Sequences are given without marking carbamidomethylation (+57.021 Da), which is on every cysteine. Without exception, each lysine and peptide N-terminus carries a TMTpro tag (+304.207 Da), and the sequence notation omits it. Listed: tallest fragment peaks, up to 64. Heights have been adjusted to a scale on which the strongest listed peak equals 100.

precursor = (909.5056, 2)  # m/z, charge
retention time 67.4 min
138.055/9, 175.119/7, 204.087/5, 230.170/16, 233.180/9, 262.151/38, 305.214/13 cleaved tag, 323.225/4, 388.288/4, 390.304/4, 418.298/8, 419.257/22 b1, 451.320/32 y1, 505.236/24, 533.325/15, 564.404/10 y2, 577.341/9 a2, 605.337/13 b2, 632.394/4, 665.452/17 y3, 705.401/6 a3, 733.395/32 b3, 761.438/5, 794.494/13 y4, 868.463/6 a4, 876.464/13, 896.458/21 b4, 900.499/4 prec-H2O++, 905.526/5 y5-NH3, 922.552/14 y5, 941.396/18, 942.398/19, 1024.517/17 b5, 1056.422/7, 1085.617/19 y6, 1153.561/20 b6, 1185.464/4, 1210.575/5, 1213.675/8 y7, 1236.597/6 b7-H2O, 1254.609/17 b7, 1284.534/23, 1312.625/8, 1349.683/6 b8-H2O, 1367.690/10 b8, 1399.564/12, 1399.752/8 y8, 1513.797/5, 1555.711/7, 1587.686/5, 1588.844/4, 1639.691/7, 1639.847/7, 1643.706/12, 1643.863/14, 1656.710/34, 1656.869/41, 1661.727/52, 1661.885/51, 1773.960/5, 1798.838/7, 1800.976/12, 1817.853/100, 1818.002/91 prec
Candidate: NWQYQETIK (very high, 99%)
PTMs: only the fixed ones
Calculated mass: 1816.9969 Da
Precursor error: -0.1 ppm
Matched intensity: 40%
Bonds covered: 8 of 8
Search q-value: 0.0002
Organism: Rattus norvegicus
Order not shown by the fragments: none

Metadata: Source organism: Rattus norvegicus. Experimental condition: material: hippocampus; time: young adult (8 weeks old at start); tmt mix: ethanol gavage and water gavage rats; fraction: 6. The proteins had been digested by trypsin. Instrument | Q Exactive HF.